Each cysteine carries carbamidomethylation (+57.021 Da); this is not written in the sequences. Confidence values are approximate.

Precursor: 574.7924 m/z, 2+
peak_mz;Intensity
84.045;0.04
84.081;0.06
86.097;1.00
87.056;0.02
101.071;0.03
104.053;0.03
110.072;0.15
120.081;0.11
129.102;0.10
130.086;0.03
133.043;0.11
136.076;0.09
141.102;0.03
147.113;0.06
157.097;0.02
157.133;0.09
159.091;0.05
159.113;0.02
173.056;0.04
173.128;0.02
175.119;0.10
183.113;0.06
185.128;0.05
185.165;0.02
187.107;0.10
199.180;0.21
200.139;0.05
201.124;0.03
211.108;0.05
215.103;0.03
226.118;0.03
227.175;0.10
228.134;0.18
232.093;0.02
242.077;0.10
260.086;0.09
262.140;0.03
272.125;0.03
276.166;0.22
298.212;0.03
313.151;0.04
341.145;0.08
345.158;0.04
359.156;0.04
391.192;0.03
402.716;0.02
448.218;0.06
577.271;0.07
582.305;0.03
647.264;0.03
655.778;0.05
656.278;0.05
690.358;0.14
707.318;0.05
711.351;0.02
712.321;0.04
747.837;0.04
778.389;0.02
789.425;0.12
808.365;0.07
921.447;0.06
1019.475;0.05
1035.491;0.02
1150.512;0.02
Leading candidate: LNLTCVWDK
Posterior probability: 99%
Other possibilities: none found
Theoretical neutral mass: 1147.5696 Da
Mass error: +0.6 ppm
Matched intensity: 42%
Backbone bonds with an ion: 7 of 8
Protein: Vitellogenin (NEMVEDRAFT_v1g205229, A7S177)
Location: 1223-1231
Measured neutral mass: 1147.570 Da
Interpreted peaks: 147.113 y1, 262.140 y2, 448.218 y3, 707.318 y5, 808.365 y6, 921.447 y7, 1035.491 y8, 228.134 b2, 129.102 y1-H2O, 130.086 y1-NH3, 345.158 y5-H2O 2+, 211.108 b2-NH3, 200.139 a2, 84.081 K-NH3 immonium, 86.097 L/I immonium, 87.056 N immonium, 133.043 C(cam) immonium, 159.091 W immonium
Looks chimeric with: ILALCMGNHELYMR [z=3] - 175.119 y1, 227.175 b2, 298.212 b3, 582.305 y4, 711.351 y5, 1019.475 y8, 1150.512 y9

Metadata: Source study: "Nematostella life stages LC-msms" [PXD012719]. organism=Nematostella vectensis. Digestion protease: trypsin. Data were collected with HCD fragmentation on Q Exactive.